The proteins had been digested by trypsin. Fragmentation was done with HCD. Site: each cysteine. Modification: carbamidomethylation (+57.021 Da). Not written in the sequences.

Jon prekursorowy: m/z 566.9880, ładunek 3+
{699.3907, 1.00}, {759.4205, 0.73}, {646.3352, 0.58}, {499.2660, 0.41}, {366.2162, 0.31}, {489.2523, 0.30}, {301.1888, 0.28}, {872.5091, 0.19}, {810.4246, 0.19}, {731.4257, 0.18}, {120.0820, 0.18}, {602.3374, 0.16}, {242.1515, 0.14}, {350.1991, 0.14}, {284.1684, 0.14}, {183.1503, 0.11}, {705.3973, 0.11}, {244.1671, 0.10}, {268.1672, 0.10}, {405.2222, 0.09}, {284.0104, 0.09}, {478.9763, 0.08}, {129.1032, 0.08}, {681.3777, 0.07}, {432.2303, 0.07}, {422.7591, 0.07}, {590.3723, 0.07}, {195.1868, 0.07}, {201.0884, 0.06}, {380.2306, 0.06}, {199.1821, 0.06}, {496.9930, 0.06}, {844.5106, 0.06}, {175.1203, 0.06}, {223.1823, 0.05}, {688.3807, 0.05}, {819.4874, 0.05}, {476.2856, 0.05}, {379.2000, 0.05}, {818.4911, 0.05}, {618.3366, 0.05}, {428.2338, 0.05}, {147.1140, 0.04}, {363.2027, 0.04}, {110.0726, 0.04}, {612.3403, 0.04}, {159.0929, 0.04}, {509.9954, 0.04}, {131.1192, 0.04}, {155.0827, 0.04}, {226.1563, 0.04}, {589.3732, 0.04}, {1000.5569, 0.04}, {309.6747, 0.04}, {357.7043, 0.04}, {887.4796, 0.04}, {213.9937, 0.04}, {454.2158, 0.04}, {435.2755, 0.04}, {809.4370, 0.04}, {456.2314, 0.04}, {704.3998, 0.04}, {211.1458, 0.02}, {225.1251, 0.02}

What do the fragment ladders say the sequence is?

For precursor m/z 566.9880 and charge 3+: neutral mass 1697.942 Da.

y ions in order from the C-terminus, measured from water plus a proton (19.018):
y1 147.1140: +128.0962 = K
y2 244.1671: +97.0531 = P
y3 301.1888: +57.0217 = G
y4 432.2303: +131.0415 = M
y5 489.2523: +57.0220 = G
y6 602.3374: +113.0851 = L/I
y7 699.3907: +97.0533 = P
Subtract the last y ion from the whole peptide (MH+): 999.56 = unidentified residues

b ladder as read from the N-terminus, with a proton (1.007) as the base:
b? 499.2660: +498.2587 = unidentified residues
b? 646.3352: +147.0692 = F
b? 759.4205: +113.0853 = L/I
b? 872.5091: +113.0886 = L/I
b? 1000.5569: +128.0478 = Q

Combined: {498.2587}FLLQPLGMGPK. These steps give only the mass of each gap. Leu and Ile weigh the same, so both are written L.

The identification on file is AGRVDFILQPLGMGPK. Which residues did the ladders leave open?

AGRVD accounts for the 498.2587 gap (calc. 498.255).
Peptide mass: 1697.929 Da (calculated).

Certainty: very strong
Marked peaks:
120.0820: immonium F
129.1032: y_1-H2O
147.1140: y_1
155.0827: internal GP
183.1503: internal PL-CO
211.1458: internal PL
226.1563: y_2-H2O
242.1515: internal LQ
244.1671: y_2
268.1672: internal PLG
301.1888: y_3
350.1991: y_7++
432.2303: y_4
456.2314: internal PLGMG
489.2523: y_5
499.2660: b_5
602.3374: y_6
618.3366: a_6
646.3352: b_6
699.3907: y_7
731.4257: a_7
759.4205: b_7
810.4246: y_8-NH3
844.5106: a_8
872.5091: b_8
1000.5569: b_9